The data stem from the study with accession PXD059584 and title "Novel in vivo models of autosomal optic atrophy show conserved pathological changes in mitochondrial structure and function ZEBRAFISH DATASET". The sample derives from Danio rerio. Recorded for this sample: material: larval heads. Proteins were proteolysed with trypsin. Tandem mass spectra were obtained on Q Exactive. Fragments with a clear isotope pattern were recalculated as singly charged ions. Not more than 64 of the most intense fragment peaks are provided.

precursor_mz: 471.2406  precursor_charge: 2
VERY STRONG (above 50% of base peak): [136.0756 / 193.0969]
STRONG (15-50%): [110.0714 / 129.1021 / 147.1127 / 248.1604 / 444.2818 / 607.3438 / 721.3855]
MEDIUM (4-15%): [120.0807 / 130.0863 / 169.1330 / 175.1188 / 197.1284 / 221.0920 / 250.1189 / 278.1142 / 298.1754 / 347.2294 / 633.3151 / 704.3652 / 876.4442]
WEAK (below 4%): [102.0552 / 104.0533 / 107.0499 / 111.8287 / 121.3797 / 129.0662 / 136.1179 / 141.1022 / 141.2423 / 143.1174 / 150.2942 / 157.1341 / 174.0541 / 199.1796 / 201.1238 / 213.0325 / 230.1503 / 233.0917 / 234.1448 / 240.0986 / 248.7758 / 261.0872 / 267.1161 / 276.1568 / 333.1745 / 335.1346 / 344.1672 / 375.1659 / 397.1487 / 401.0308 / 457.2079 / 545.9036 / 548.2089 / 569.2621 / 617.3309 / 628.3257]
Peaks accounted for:
y1+ +K: 147.1127
y2+ +T: 248.1604
y3+ +V: 347.2294
y4+ +P: 444.2818
y5+ +Y: 607.3438
y6+ +N: 721.3855
b2+ +GY: 221.0920
b3+ +N: 335.1346
y1-H2O+: 129.1021
y1-NH3+: 130.0863
y2-H2O+: 230.1503
y6-NH3+: 704.3652
a2+: 193.0969
PV-CO internal: 169.1330
PV internal: 197.1284
VT internal: 201.1238
YN-CO internal: 250.1189
YN internal: 278.1142
PVT internal: 298.1754
NYP internal: 375.1659
imm(Y): 136.0756
Best match: GYNYPVTK
Est. probability: 99%
PTMs: none; Monoisotopic mass: 940.4654 Da; Precursor error: +1.3 ppm; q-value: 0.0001; Observed mass: 940.467 Da; Order not shown by the fragments: G1-Y2